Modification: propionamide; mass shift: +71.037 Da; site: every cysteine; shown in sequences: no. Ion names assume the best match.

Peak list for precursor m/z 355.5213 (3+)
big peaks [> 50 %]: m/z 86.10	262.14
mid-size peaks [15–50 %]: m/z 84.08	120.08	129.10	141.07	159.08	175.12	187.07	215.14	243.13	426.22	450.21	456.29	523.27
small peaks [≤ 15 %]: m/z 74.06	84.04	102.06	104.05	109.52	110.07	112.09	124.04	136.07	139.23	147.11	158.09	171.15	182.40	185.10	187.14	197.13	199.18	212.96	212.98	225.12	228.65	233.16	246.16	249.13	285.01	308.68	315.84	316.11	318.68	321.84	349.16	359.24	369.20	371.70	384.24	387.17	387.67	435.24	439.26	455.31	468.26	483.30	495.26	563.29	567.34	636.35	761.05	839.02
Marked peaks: y1 at 175.12 | y3 at 369.20 | y3²⁺ at 185.10 | y4 at 426.22 | y5 at 523.27 | y5²⁺ at 262.14 | y6 at 636.35 | y6²⁺ at 318.68 | b2 at 187.07 | b3 at 316.11 | y1-NH3 at 158.09 | y9-H2O²⁺ at 495.26 | a2 at 159.08 | int(EI-CO) at 215.14 | int(EI-H2O) at 225.12 | int(EI) at 243.13 | int(PGGH) at 349.16 | immonium E-H2O at 84.04 | immonium L/I at 86.10 | immonium E at 102.06 | immonium H at 110.07 | immonium R-NH3 at 112.09
Sequences that fit:
* GEEIIPGGHR | 99%
Modified residues: none; Formula: C45H73N15O15; Theoretical neutral mass: 1063.5411 Da; Mass error: +1.0 ppm; Intensity explained: 55%; Protein's organism: Bos taurus; Neutral mass: 1063.542 Da; Order not fixed by the main ion series: G1-E2, G8-H9

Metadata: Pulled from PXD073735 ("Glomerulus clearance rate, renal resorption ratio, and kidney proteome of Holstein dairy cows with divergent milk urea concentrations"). Biological source: Bos taurus. Sample details: strain: German Holstein; material: kidney cortex and medulla; medium: total mixed ration, 15% crude protein. Digest: trypsin. The measurements were made on Q Exactive HF.